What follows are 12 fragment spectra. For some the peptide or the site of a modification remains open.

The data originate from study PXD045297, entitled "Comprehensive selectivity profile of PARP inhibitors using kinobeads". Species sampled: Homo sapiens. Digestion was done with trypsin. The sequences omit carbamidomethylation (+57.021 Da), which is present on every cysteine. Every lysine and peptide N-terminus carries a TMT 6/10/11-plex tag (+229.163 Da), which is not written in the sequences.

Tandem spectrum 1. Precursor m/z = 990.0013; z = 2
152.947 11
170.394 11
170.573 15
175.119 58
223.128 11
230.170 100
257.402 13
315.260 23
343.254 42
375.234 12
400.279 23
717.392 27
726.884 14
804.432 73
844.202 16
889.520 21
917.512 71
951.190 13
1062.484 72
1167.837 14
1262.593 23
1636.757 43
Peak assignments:
  175.119 y1
  375.234 y3
  1062.484 y9
  1262.593 y11
  1636.757 y15
  343.254 b1
  400.279 b2
  717.392 b5
  804.432 b6
  917.512 b7
  315.260 a1
  889.520 a7
  230.170 intact tag
Candidate peptides:
#1 LGTSESLPCTAEELSR (confidence 90%)
Share of listed intensity explained: 83%
Measured neutral mass: 1977.988 Da

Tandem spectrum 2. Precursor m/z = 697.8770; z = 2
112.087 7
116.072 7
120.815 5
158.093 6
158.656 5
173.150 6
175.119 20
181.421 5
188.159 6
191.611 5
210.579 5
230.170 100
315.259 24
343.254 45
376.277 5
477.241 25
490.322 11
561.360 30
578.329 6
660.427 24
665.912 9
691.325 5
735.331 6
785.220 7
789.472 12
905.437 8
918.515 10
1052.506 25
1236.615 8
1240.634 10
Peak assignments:
  175.119 y1
  477.241 y5
  735.331 y7
  905.437 y9
  1052.506 y10
  343.254 b1
  490.322 b2
  561.360 b3
  660.427 b4
  789.472 b5
  918.515 b6
  158.093 y1-NH3
  315.259 a1
  112.087 imm R-NH3
  230.170 intact tag
Candidate peptides:
#1 LFAVEETGGSR (confidence 99%)
Share of listed intensity explained: 79%
Measured neutral mass: 1393.739 Da

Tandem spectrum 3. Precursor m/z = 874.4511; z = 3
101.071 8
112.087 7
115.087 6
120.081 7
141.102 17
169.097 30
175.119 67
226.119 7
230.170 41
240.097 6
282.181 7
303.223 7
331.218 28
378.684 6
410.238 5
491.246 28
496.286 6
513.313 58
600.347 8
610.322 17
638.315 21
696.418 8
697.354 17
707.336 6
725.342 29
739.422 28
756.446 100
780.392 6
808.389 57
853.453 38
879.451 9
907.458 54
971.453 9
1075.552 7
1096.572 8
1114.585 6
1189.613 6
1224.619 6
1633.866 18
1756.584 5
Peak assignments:
  175.119 y1
  513.313 y4
  756.446 y6
  331.218 b1
  491.246 b2
  638.315 b3
  725.342 b4
  971.453 b6
  496.286 y4-NH3
  739.422 y6-NH3
  853.453 y7-H2O
  1096.572 y9-NH3
  1224.619 y10-NH3
  1633.866 y14-NH3
  707.336 b4-H2O
  808.389 b5-CH4SO
  907.458 b6-CH4SO
  303.223 a1
  610.322 a3
  697.354 a4
  141.102 PA-CO internal
  169.097 PA internal
  226.119 PQ internal
  282.181 PAL internal
  410.238 PALQ internal
  101.071 imm Q
  112.087 imm R-NH3
  120.081 imm F
  230.170 intact tag
Candidate peptides:
#1 TCFSM[Oxidation]VPALQQELDSRPQLR (confidence 90%)
Share of listed intensity explained: 91%
Measured neutral mass: 2620.331 Da

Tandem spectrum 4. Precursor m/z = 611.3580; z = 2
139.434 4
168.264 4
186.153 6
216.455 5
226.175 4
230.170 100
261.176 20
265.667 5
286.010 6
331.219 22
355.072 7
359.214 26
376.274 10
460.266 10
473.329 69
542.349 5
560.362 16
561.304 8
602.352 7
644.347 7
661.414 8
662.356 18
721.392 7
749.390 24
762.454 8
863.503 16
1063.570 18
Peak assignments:
  376.274 y1
  473.329 y2
  560.362 y3
  661.414 y4
  762.454 y5
  863.503 y6
  359.214 b1
  460.266 b2
  561.304 b3
  662.356 b4
  749.390 b5
  542.349 y3-H2O
  644.347 b4-H2O
  331.219 a1
  721.392 a5
  602.352 precursor-H2O^2+
  230.170 intact tag
Candidate peptides:
#1 ETTTSPK (confidence 99%)
Share of listed intensity explained: 82%
Measured neutral mass: 1220.701 Da

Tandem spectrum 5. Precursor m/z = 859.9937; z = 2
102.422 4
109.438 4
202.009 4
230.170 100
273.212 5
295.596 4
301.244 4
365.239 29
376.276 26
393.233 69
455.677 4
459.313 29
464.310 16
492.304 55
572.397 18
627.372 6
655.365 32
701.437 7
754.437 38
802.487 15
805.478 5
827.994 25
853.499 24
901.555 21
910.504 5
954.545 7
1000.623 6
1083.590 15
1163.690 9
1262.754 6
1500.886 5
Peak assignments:
  376.276 y1
  393.233 b1
  492.304 b2
  655.365 b3
  754.437 b4
  853.499 b5
  954.545 b6
  1083.590 b7
  459.313 y2-CH4SO
  572.397 y3-CH4SO
  701.437 y4-CH4SO
  802.487 y5-CH4SO
  901.555 y6-CH4SO
  1000.623 y7-CH4SO
  1163.690 y8-CH4SO
  1262.754 y9-CH4SO
  365.239 a1
  464.310 a2
  627.372 a3
  827.994 precursor-CH4SO^2+
  230.170 intact tag
Candidate peptides:
#1 YVYVVTELM[Oxidation]K (confidence 99%)
Share of listed intensity explained: 93%
Measured neutral mass: 1717.973 Da

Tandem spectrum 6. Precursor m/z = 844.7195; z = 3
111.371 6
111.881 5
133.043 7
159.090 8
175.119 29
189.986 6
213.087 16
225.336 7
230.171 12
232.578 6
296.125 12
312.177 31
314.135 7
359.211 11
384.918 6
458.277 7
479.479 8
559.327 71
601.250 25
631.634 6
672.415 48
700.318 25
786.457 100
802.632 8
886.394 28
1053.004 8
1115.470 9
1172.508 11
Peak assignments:
  175.119 y1
  312.177 y2
  601.250 y4
  700.318 y5
  886.394 y6
  1115.470 y8
  1172.508 y9
  359.211 b1
  458.277 b2
  559.327 b3
  672.415 b4
  786.457 b5
  213.087 PD internal
  296.125 PDT-H2O internal
  314.135 PDT internal
  133.043 imm C(cam)
  159.090 imm W
  230.171 intact tag
Candidate peptides:
#1 EVTINPDTTCGNDWVCEHR (confidence 99%)
Share of listed intensity explained: 87%
Measured neutral mass: 2531.137 Da

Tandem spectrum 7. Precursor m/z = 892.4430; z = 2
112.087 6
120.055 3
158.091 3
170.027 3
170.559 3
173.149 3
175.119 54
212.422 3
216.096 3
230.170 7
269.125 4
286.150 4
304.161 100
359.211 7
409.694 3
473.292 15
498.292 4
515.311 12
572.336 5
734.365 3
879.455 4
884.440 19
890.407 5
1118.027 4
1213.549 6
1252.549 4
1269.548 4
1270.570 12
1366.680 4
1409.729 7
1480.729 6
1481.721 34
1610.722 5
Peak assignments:
  175.119 y1
  304.161 y2
  1269.548 y12
  359.211 b1
  515.311 b2
  572.336 b3
  1480.729 b12
  158.091 y1-NH3
  286.150 y2-H2O
  1252.549 y12-NH3
  498.292 b2-NH3
  112.087 imm R-NH3
  230.170 intact tag
Candidate peptides:
#1 ERGPPEGGLNEDER (confidence 90%)
Share of listed intensity explained: 60%
Measured neutral mass: 1782.871 Da

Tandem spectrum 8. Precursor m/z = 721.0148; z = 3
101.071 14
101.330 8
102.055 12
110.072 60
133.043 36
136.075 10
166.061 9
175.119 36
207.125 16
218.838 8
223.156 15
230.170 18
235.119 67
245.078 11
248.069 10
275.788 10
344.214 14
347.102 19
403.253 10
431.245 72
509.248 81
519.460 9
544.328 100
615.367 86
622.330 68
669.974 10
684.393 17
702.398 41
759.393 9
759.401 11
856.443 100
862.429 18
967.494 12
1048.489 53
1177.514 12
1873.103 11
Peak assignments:
  175.119 y1
  509.248 y4
  622.330 y5
  759.393 y6
  856.443 y7
  344.214 b1
  431.245 b2
  544.328 b3
  615.367 b4
  702.398 b5
  862.429 b6
  1048.489 b8
  684.393 b5-H2O
  403.253 a2
  207.125 PH-CO internal
  235.119 PH internal
  245.078 DE internal
  248.069 SC internal
  347.102 CAD internal
  101.071 imm Q
  102.055 imm E
  110.072 imm H
  133.043 imm C(cam)
  136.075 imm Y
  230.170 intact tag
Candidate peptides:
#1 NSIASCADEQPHIGNYR (confidence 99%)
Share of listed intensity explained: 90%
Measured neutral mass: 2160.023 Da

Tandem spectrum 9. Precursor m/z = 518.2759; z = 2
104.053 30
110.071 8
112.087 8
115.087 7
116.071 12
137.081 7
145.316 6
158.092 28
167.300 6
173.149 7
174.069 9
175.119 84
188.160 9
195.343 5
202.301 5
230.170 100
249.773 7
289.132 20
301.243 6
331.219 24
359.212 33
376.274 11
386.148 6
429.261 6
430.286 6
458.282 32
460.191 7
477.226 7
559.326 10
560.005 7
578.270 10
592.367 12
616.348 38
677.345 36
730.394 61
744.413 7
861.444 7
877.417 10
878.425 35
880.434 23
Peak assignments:
  175.119 y1
  477.226 y4
  578.270 y5
  677.345 y6
  359.212 b1
  458.282 b2
  559.326 b3
  616.348 b4
  730.394 b5
  861.444 b6
  158.092 y1-NH3
  289.132 y2-NH3
  460.191 y4-NH3
  331.219 a1
  430.286 a2
  104.053 imm M
  112.087 imm R-NH3
  230.170 intact tag
Candidate peptides:
#1 EVTGNMR (confidence 98%)
Share of listed intensity explained: 72%
Measured neutral mass: 1034.537 Da

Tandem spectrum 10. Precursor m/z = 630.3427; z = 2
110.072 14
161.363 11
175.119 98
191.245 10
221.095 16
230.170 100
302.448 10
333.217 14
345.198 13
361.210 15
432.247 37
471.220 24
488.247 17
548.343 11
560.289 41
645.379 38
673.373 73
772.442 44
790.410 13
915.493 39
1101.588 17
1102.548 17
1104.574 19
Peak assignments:
  175.119 y1
  488.247 y4
  915.493 y9
  345.198 b1
  560.289 b4
  673.373 b5
  772.442 b6
  471.220 y4-NH3
  645.379 a5
  230.170 intact tag
Candidate peptides:
#1 DGTGLVPSER (confidence 99%)
Share of listed intensity explained: 70%
Measured neutral mass: 1258.671 Da

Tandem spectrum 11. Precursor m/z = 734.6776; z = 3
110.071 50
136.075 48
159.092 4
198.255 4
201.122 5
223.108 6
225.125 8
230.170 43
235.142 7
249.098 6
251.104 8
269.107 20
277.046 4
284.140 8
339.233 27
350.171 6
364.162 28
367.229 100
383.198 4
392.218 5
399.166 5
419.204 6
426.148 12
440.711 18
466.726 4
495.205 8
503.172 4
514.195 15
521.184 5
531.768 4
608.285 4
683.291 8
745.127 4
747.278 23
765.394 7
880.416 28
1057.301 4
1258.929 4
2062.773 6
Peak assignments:
  521.184 y4
  747.278 y6
  367.229 b1
  765.394 b4
  383.198 b4^2+
  880.416 b5
  440.711 b5^2+
  503.172 y4-H2O
  531.768 b7-H2O^2+
  339.233 a1
  201.122 IS internal
  223.108 SY-CO internal
  251.104 SY internal
  284.140 PW internal
  350.171 SYV internal
  364.162 PEH internal
  399.166 PWD internal
  514.195 PWDD internal
  110.071 imm H
  136.075 imm Y
  159.092 imm W
  230.170 intact tag
Candidate peptides:
#1 HPWDDISYVLPEHM[Oxidation]SM (confidence 75%)
#2 HPWDDISYVLPEHMSM[Oxidation] (confidence 15%)
Measured neutral mass: 2201.011 Da

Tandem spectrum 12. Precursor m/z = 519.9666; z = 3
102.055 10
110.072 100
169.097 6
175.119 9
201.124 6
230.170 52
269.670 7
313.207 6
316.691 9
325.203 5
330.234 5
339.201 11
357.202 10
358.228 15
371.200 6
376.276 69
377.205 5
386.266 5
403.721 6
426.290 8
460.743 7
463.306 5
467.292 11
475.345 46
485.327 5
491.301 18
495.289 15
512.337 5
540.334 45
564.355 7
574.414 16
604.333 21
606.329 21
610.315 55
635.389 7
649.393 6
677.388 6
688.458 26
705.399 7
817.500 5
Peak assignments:
  376.276 y1
  475.345 y2
  574.414 y3
  688.458 y4
  817.500 y5
  377.205 b1
  604.333 b3
  371.200 b4^2+
  426.290 b2-CH4SO
  540.334 b3-CH4SO
  102.055 imm E
  110.072 imm H
  230.170 intact tag
Candidate peptides:
#1 M[Oxidation]LNHENVVK (confidence 99%)
Share of listed intensity explained: 60%
Measured neutral mass: 1556.878 Da